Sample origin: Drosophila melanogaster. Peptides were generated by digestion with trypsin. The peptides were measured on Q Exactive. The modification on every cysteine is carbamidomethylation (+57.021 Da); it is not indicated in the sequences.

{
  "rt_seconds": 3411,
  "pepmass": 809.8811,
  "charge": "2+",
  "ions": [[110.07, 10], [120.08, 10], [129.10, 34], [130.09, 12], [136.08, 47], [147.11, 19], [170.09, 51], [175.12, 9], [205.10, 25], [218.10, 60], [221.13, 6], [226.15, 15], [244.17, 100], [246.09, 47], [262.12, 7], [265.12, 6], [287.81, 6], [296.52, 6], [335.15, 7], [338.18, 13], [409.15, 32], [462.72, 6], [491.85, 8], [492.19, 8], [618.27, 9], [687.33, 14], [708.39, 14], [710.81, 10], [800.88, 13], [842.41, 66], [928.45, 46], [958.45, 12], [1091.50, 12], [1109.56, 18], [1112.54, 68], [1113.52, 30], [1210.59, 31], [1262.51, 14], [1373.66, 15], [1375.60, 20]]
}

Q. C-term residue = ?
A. K, lysine.

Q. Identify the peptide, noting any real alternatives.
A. {"NMYTYTHTSYLPK": "near certain"}

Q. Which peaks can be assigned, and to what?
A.
mz,ion
147.11,y1
244.17,y2
708.39,y6
1109.56,y9
1210.59,y10
1373.66,y11
687.33,y11(2+)
246.09,b2
409.15,b3
1262.51,b10
1375.60,b11
129.10,y1-18
130.09,y1-17
226.15,y2-18
492.19,b4-18
218.10,a2
800.88,prec-18(2+)
265.12,internal-YT
110.07,immonium H
136.08,immonium Y

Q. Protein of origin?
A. Terribly reduced optic lobes, isoform BD (trol, A0ACD4DAU3), residues 2452 to 2464.